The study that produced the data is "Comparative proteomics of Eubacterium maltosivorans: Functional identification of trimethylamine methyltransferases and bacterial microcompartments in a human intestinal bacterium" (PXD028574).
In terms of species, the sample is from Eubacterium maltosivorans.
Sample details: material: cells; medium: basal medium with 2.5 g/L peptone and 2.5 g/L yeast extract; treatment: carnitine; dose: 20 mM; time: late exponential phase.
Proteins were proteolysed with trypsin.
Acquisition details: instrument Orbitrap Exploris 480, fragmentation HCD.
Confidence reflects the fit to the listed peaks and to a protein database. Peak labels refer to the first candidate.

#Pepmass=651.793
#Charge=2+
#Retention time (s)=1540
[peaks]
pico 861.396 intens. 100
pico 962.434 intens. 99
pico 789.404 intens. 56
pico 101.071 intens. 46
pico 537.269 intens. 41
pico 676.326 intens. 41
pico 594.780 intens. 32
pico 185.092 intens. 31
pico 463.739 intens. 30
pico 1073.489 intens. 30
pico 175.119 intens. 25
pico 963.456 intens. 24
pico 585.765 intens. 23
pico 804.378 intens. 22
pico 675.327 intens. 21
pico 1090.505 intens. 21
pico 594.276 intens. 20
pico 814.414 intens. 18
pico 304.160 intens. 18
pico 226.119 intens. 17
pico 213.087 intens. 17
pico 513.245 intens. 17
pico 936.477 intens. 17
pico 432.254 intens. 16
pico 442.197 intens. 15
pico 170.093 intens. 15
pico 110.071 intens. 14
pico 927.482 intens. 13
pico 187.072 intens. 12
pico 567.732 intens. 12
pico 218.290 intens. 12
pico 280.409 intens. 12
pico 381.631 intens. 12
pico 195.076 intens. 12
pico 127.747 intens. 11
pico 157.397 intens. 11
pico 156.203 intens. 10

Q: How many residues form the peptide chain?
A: The peptide is 11 residues long.

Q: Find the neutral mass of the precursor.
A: Subtract 1.00728 from the m/z and multiply the result by 2: 1301.571 Da.

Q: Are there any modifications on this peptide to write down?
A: None to report.

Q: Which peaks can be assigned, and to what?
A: y1 at 175.119 | y2 at 304.160 | y5 at 675.327 | y6 at 804.378 | y7 at 861.396 | y8 at 962.434 | y9 at 1090.505 | y10 2+ at 594.276 | b2 at 213.087 | b4 at 442.197 | y9-NH3 at 1073.489 | y10-NH3 2+ at 585.765 | b2-H2O at 195.076 | a2 at 185.092 | GE internal at 187.072 | PQ internal at 226.119 | immonium Q at 101.071

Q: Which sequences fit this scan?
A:
1. DPQTGEELEER 0.99

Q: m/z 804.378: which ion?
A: That peak, m/z 804.378, is y6: the last 6 residues (EELEER), charge 1+.

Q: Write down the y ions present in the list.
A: y1, y2, y5, y6, y7, y8, y9 and y10.